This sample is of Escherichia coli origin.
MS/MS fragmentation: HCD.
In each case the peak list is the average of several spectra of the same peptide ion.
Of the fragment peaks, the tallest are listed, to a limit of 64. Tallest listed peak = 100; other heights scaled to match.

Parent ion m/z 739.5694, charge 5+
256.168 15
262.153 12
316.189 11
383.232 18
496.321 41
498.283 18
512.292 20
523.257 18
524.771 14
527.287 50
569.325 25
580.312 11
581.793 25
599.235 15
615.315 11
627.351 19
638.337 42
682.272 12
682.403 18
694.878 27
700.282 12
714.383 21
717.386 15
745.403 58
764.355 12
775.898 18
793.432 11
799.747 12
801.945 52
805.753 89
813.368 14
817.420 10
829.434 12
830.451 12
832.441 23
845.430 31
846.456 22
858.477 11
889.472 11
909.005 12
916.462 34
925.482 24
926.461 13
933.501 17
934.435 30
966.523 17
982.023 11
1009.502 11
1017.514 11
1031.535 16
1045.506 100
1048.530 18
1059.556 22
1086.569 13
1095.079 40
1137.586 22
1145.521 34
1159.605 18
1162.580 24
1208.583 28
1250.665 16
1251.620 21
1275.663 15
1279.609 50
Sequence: LSREEVMAEYAPEAGEDTILTLLNDNHLAHVSR (0.99)
PTMs: none | Intensity explained: 65% | Bonds covered: 24 of 32 | Residues whose order the peaks leave open: L1-E5, G15-E16, N26-H27, H30-V31, S32-R33
Peak labels:
262.15: y2
498.28: y4
523.26: b9++
524.77: y9++
569.33: y5
581.79: y10++
599.24: internal PEAGED
615.32: b5
638.34: y11++
682.40: y6
694.88: y12++
714.38: b6
745.40: y13++
793.43: y14-NH3++
801.95: y14++
805.75: y22+++
817.42: a7
829.43: y23+++
845.43: b7
858.48: y15++
909.01: y16++
916.46: b8
933.50: y8
966.52: y17++
1017.51: a9
1045.51: b9
1048.53: y9
1059.56: y19++
1086.57: y20-NH3++
1095.08: y20++
1159.61: y21++
1162.58: y10
1208.58: b10
1251.62: a11
1275.66: y11
1279.61: b11